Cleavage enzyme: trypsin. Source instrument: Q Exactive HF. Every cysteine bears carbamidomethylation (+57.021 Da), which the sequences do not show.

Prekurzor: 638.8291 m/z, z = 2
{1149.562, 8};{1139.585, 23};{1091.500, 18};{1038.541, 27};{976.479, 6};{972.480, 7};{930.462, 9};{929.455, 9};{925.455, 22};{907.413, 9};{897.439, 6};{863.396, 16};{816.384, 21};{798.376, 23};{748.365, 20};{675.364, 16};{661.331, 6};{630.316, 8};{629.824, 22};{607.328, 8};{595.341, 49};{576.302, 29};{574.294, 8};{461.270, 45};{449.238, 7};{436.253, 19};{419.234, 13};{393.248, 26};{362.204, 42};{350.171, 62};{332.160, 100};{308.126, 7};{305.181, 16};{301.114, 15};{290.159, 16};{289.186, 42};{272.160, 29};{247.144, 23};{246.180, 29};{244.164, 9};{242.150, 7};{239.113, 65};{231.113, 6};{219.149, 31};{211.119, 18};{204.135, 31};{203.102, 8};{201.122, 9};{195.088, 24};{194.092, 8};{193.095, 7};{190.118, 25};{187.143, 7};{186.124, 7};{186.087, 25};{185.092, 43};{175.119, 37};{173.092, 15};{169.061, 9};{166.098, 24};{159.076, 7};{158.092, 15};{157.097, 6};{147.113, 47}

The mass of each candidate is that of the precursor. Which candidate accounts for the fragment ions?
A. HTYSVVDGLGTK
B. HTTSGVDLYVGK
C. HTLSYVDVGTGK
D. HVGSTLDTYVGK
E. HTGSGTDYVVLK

C (HTLSYVDVGTGK). Matched b and y fragment ions: 6 for A, 5 for B, 13 for C, 3 for D and 5 for E.

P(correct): 0.99
Identified fragments:
ion	m/z
internal-SYV-H2O	332.16
b2	239.11
internal-SYV	350.17
y1	147.11
y5	461.27
y4	362.20
y2	204.14
y6	576.30
y10	1038.54
b7-H2O	798.38
y11	1139.59
parent-H2O^2	629.82
y9	925.46
b7	816.38
a2	211.12
y7	675.36
y3	305.18
parent-NH3^2	630.32
y2-H2O	186.12
b9	972.48
b8-H2O	897.44